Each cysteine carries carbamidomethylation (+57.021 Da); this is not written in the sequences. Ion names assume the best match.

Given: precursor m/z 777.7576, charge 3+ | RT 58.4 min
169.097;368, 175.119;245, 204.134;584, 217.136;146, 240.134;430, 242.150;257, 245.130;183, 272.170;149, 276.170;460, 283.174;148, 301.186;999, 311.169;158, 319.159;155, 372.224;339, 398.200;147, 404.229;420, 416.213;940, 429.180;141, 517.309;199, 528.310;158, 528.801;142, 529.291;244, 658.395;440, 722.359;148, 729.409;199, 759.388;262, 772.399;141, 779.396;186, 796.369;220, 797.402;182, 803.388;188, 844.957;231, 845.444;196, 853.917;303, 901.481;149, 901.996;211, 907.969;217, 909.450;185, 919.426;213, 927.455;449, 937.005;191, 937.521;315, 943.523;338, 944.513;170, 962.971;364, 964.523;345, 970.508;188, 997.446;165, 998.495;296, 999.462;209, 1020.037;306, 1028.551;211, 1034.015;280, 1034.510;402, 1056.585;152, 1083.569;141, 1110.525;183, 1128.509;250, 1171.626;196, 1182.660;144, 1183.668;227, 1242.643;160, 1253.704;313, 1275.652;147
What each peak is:
204.13 y2
242.15 int. LGA
276.17 b2
319.16 y3
398.20 y4-H2O
404.23 b3
416.21 y4
517.31 b4
528.80 y10 2+
529.29 y5
902.00 b17 2+
907.97 y18 2+
943.52 y9
964.52 y19 2+
1020.04 y20-NH3 2+
1028.55 y20 2+
1056.59 y10
1171.63 y11
1275.65 b12
Sequence: FKQLGATTELADLGTQKLPN[+0.9840]GK (probable, 90%)
Mods: deamidation on N20
Mass error: +1.2 ppm
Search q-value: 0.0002
Protein: Peptidase M20 dimerisation domain-containing protein (A0A7M7HCK2)
Residues whose order the peaks leave open: F1-K2, G5-A11, G14-K17, G21-K22

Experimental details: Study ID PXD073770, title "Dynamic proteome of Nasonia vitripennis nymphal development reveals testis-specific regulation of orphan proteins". Source species: Nasonia vitripennis. The digestion used trypsin. MS instrument: Q Exactive HF.